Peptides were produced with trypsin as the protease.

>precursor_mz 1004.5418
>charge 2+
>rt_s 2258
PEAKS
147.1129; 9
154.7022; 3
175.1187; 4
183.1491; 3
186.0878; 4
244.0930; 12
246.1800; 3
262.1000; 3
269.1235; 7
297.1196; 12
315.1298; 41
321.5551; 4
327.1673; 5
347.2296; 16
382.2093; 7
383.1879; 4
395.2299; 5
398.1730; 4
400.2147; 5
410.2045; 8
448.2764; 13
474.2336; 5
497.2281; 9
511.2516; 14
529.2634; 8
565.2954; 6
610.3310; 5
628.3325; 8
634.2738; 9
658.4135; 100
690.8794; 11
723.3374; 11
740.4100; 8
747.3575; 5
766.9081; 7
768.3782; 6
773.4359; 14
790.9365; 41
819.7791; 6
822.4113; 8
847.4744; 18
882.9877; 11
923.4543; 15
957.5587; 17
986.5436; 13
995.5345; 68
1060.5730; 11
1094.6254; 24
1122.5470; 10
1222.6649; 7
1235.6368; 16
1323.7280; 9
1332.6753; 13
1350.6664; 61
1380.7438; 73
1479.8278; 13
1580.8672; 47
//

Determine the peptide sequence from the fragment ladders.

The precursor ion at m/z 1004.5418 carries charge 2+, so its neutral mass is 2007.069 Da.

In the y series, reading runs from the C-terminus and begins at water plus a proton (19.018):
y1 147.1129: +128.0951 = K
y2 246.1800: +99.0671 = V
y3 347.2296: +101.0496 = T
y4 448.2764: +101.0468 = T
y6 658.4135: +210.1371 = a gap consistent with L/I + P
y7 773.4359: +115.0224 = D
y9 957.5587: +184.1228 = a gap consistent with A + L/I
y10 1094.6254: +137.0667 = H
y11 1222.6649: +128.0395 = Q
y12 1323.7280: +101.0631 = T
y13 1380.7438: +57.0158 = G
y14 1479.8278: +99.0840 = V
y15 1580.8672: +101.0394 = T
What is left from the last y ion to MH+: 427.21 = a gap, not read here

The b ladder begins at 1.007 (a proton) and is read from the N-terminus:
b2 244.0930: +243.0857 = a gap consistent with D + Q, or E + N, or G + W
b3 315.1298: +71.0368 = A
b5 529.2634: +214.1336 = a gap consistent with L/I + T
b6 628.3325: +99.0691 = V
b(n) 1122.5470: +494.2145 = a gap, not read here
b(n) 1235.6368: +113.0898 = L/I
b(n) 1350.6664: +115.0296 = D

Given the precursor mass, the b ion at 315.1298 and the y ion at 1580.8672 break bonds that are 113.09 apart: L/I
Given the precursor mass, the b ion at 1122.5470 and the y ion at 957.5587 break bonds that are 71.02 apart: A

These steps get as far as {243.0857}ALTVGTQHALD{210.1371}TTVK, leaving the gaps open. Any L could be I.

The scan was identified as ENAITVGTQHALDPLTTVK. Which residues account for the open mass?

EN accounts for the 243.0857 gap (calc. 243.086).
PL accounts for the 210.1371 gap (calc. 210.137).
Calculated mass 2007.064 Da; observed 2007.069 Da.

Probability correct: 0.99
Peak labels: y1 (147.1129); y2 (246.1800); y3 (347.2296); y4 (448.2764); y6 (658.4135); y7 (773.4359); y9 (957.5587); y10 (1094.6254); y11 (1222.6649); y12 (1323.7280); y13 (1380.7438); y13²⁺ (690.8794); y14 (1479.8278); y14²⁺ (740.4100); y15 (1580.8672); y15²⁺ (790.9365); y16²⁺ (847.4744); y17²⁺ (882.9877); b2 (244.0930); b3 (315.1298); b5 (529.2634); b6 (628.3325); b11 (1122.5470); b12 (1235.6368); b13 (1350.6664); b3-H2O (297.1196); b4-H2O (410.2045); b5-H2O (511.2516); b8-H2O (768.3782); b13-H2O (1332.6753); b16-H2O²⁺ (822.4113); p-H2O²⁺ (995.5345); internal NA (186.0878)